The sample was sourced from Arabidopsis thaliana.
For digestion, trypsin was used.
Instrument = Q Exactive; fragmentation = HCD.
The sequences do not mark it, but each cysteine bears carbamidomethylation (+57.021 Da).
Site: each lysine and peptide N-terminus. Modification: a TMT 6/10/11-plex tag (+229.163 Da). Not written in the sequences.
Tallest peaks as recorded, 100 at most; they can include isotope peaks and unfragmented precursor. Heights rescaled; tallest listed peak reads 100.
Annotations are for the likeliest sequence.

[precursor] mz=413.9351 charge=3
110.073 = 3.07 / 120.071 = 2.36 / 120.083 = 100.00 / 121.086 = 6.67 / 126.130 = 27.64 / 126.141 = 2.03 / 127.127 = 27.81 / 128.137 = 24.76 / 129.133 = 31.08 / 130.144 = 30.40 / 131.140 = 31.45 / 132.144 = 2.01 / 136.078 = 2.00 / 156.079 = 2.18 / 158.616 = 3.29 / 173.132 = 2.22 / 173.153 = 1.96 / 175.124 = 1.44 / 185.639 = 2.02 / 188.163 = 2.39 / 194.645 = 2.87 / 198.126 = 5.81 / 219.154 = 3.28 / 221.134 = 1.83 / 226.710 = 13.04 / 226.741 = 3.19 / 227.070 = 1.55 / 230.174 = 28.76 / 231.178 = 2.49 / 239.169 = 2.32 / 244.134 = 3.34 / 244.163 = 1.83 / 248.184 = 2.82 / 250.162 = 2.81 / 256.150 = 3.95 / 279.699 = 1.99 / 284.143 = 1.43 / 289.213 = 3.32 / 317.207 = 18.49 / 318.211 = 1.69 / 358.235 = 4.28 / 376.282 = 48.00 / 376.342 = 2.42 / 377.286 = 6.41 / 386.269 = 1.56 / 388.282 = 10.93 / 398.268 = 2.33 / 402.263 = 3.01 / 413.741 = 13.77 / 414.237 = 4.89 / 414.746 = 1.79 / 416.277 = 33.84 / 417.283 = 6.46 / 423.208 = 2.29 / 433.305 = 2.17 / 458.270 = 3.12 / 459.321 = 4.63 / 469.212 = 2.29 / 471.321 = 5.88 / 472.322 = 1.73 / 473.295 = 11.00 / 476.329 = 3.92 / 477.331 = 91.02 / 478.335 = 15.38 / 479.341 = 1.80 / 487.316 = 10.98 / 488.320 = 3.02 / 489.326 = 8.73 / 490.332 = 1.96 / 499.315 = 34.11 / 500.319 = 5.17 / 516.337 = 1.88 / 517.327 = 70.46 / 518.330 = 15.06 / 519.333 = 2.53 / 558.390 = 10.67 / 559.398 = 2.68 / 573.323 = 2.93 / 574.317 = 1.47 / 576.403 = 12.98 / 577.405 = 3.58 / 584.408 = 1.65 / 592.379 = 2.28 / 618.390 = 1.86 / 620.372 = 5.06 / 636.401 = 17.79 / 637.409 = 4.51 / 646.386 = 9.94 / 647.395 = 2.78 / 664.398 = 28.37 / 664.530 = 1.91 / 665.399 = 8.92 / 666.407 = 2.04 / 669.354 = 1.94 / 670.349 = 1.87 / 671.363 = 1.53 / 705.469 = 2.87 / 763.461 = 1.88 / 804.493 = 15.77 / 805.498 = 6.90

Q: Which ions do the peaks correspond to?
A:
  376.282 y1 +K
  477.331 y2 +T
  239.169 y2^2
  576.403 y3 +V
  317.207 b1 +S
  416.277 b2 +V
  517.327 b3 +T
  664.398 b4 +F
  763.461 b5 +V
  459.321 y2-H2O
  558.390 y3-H2O
  279.699 y3-H2O^2
  705.469 y4-H2O
  398.268 b2-H2O
  499.315 b3-H2O
  646.386 b4-H2O
  289.213 a1
  388.282 a2
  636.401 a4
  120.083 imm F
  230.174 whole tag
  126.130 reporter ion
  127.127 reporter ion
  128.137 reporter ion
  129.133 reporter ion
  130.144 reporter ion
  131.140 reporter ion
  121.086 imm F+i
  132.144 reporter ion+i
  231.178 whole tag+i
  318.211 b1+i
  377.286 y1+i
  417.283 b2+i
  478.335 y2+i
  479.341 y2+2i
  500.319 b3-H2O+i
  518.330 b3+i
  519.333 b3+2i
  559.398 y3-H2O+i
  577.405 y3+i
  637.409 a4+i
  647.395 b4-H2O+i
  665.399 b4+i
  666.407 b4+2i

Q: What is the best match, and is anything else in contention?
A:
* SVTFVTK (prob. 98%)

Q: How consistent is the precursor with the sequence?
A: Referenced to the computed m/z of 413.9286, the error is +15.7 ppm.

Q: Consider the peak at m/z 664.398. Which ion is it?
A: The peak at m/z 664.398 belongs to b4, i.e. the first 4 residues (SVTF), charge 1+.

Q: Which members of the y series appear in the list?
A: y1, y2 and y3.